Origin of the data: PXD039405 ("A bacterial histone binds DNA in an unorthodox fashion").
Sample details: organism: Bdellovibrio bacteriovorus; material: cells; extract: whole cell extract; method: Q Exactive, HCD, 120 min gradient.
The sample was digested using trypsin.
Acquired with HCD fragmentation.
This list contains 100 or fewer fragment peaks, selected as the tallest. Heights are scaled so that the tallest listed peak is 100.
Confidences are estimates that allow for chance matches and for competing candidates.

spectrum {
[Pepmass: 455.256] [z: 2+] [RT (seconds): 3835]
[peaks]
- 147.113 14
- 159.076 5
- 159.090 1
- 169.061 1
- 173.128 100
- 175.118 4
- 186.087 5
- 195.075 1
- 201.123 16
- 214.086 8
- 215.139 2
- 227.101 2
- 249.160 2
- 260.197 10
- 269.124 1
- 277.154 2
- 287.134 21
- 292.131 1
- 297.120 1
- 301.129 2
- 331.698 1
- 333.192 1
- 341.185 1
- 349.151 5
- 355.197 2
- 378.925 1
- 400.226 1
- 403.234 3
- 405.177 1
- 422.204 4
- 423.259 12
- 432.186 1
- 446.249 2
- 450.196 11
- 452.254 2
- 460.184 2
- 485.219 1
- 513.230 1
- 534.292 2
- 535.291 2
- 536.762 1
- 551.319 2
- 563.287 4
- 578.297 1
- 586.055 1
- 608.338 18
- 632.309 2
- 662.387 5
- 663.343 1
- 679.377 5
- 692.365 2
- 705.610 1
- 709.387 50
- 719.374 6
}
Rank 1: SLTGQYLK
Estimated probability: 99%
Close rivals: none found
PTMs: none
Formula: C41H68N10O13
Matched intensity: 81%
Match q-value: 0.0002
Order taken from the database: S1-L2
What each peak is: 173.128 is a2+ | 709.387 is y6+ | 287.134 is TGQ internal | 608.338 is y5+ | 201.123 is b2+ | 147.113 is y1+ | 423.259 is y3+ | 450.196 is TGQY internal | 260.197 is y2+ | 186.087 is GQ internal | 349.151 is GQY internal | 159.076 is TG internal | 551.319 is y4+ | 355.197 is y6++ | 632.309 is b6-H2O+ | 277.154 is YL internal | 446.249 is p-H2O++ | 215.139 is LT internal | 534.292 is y4-NH3+ | 692.365 is y6-NH3+ | 249.160 is YL-CO internal | 341.185 is b4-H2O+ | 269.124 is TGQ-H2O internal | 292.131 is QY internal